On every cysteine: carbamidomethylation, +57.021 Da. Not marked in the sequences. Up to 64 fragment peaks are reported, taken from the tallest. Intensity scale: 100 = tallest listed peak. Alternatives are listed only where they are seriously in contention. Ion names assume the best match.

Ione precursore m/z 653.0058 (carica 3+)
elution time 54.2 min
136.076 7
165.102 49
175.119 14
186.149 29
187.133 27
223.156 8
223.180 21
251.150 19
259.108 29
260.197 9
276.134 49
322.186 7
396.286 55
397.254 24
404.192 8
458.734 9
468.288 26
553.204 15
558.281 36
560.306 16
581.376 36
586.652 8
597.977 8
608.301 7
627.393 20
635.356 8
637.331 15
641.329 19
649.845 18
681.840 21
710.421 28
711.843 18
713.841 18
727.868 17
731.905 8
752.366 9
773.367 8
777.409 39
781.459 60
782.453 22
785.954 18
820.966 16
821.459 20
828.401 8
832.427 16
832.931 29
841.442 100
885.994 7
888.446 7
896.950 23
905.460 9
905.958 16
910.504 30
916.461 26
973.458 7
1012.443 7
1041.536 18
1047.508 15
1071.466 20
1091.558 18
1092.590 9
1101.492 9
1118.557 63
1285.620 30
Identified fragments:
- 223.16: int. HL-CO
- 251.15: int. HL
- 259.11: b2-NH3+
- 260.20: y2+
- 276.13: b2+
- 322.19: int. IAH
- 397.25: y3+
- 404.19: b3+
- 458.73: b7++
- 468.29: y4+
- 581.38: y5+
- 710.42: y6+
- 727.87: y12++
- 777.41: y13++
- 781.46: y7+
- 832.43: y14-H2O++
- 832.93: y14-NH3++
- 841.44: y14++
- 896.95: b15-H2O++
- 905.46: y15++
- 905.96: b15++
- 910.50: y8+
- 916.46: b7+
- 1041.54: y9+
- 1047.51: b8+
What it could be:
1. FQQVREQMEAEIAHLK | 99%
PTMs: none | Molecular formula: C85H137N25O26S | Backbone bonds with an ion: 13 of 15 | Source protein: Kinectin (KTN1, Q86UP2) | Measured neutral mass: 1955.996 Da

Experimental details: Derived from Homo sapiens. Protein cleavage by trypsin. Fragmentation used: HCD.